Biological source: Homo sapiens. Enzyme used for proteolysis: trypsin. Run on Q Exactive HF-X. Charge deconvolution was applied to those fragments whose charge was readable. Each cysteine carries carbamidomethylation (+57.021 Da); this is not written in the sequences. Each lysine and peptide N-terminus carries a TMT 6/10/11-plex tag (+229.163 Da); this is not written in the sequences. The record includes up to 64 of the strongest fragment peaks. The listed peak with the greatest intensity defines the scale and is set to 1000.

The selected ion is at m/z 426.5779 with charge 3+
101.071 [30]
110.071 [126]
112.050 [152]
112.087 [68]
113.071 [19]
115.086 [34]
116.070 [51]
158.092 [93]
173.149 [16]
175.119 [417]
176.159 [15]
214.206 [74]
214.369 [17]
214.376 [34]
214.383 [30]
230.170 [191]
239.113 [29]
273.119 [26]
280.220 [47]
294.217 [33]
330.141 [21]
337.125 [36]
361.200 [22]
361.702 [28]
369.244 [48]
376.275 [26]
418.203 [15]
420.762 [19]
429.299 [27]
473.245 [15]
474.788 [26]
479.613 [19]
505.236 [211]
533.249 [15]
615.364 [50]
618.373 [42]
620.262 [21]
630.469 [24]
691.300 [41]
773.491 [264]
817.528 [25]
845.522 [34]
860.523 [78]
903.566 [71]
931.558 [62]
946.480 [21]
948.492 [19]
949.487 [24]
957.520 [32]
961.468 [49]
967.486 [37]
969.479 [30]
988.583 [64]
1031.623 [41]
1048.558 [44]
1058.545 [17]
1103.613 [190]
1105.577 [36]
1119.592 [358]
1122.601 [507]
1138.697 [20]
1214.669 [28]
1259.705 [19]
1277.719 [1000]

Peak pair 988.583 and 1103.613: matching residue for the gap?
Subtraction gives 115.030, which matches the residue mass of aspartate (D) (115.027).

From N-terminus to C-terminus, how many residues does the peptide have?
Residues: 8.

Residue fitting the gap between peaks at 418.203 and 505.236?
Peak-to-peak difference 87.033; matches serine (S), residue mass 87.032.

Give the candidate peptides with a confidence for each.
KADSAGDR
Confidence in the match: very high, 99%

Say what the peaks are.
p 1277.72, y1 175.12, b3 773.49, y5 505.24, whole tag 230.17, b7 1103.61, y1-NH3 158.09, b4 860.52, a5 903.57, Imm-R-NH3 112.09, b6 988.58, b5 931.56, y7 691.30, b1++ 294.22, y2-NH3 273.12, a2 630.47, y6 620.26, y3-NH3 330.14, y4 418.20

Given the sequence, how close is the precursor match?
The error is -1.7 ppm, given a calculated m/z of 426.5786.

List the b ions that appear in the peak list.
b1, b3, b4, b5, b6 and b7.